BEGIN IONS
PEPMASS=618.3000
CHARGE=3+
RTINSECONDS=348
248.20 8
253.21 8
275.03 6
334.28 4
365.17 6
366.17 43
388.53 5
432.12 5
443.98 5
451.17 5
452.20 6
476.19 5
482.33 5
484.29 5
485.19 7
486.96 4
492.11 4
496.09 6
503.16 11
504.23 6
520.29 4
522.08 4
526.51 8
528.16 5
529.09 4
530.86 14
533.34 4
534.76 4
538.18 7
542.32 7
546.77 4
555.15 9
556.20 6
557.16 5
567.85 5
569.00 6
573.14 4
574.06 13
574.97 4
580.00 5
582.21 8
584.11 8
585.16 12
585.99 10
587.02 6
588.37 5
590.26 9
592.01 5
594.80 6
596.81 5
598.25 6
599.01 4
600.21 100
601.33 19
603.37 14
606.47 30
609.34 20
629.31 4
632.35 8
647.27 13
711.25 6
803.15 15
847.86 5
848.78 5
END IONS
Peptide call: (tmt)-SEGGGTGESSQGGTSK(ac)R
Confidence in the match: 0.90
Other possibilities: none found
Chemical formula: C69[13C]4H122N23[15N]O32
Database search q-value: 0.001
Protein match: Speckle targeted PIP5K1A-regulated poly(A) polymerase (TUT1, Q9H6E5)
Position in protein: 644-660
Taxon: Homo sapiens
Order not fixed by the main ion series: S1-G3, G4-G12, T14-R17
Assignments:
530.86: b10-H2O++ or y10-H2O++
647.27: y6+ or y13++
503.16: b3+
590.26: y5+
632.35: b12++
533.34: y4+

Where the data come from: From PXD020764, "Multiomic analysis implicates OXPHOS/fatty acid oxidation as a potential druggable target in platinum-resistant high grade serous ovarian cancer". The sample analysed here came from Homo sapiens. Experimental condition: material: cells; health: high grade serous ovarian cancer; extract: acetyl-lysine peptide enrichment (acetylome); multiplexed conditions: cell line pairs (platinum-sensitive and resistant), carboplatin 8 h, 24 h or vehicle, plus bridge channel. Cleavage enzyme: trypsin. Fragment spectra were generated by CID and measured on Orbitrap Fusion. MS2 resolution: low (0.5 m/z tolerance).